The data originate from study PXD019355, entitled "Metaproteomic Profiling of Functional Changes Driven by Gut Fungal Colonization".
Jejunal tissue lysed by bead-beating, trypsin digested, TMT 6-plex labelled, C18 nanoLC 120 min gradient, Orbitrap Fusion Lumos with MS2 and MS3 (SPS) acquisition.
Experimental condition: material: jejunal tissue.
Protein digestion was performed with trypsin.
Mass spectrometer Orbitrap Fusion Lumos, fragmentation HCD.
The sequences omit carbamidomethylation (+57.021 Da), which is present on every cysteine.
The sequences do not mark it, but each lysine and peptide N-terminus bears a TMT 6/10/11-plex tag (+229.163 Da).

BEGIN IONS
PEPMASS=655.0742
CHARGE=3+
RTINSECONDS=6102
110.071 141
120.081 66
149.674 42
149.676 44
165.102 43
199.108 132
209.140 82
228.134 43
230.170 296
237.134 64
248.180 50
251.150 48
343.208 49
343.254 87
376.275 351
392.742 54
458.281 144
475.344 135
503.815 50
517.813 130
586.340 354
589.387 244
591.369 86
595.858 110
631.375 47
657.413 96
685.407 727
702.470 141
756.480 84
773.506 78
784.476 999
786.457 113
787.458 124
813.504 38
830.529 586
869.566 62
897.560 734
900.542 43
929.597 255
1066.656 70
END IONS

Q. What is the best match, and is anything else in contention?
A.
1) LDQVVIHVGALNVK [0.99]

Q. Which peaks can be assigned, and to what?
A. {"376.275": "y1", "475.344": "y2", "589.387": "y3", "702.470": "y4", "773.506": "y5", "830.529": "y6", "929.597": "y7", "1066.656": "y8", "343.254": "b1", "458.281": "b2", "586.340": "b3", "685.407": "b4", "784.476": "b5", "897.560": "b6", "517.813": "b7^2", "595.858": "b9^2", "631.375": "b10^2", "756.480": "y5-17", "813.504": "y6-17", "657.413": "a4", "869.566": "a6", "209.140": "internal-HV-28", "228.134": "internal-QV", "237.134": "internal-HV", "251.150": "internal-IH", "110.071": "imm H", "230.170": "intact tag"}

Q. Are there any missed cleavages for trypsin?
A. Missed cleavages: none.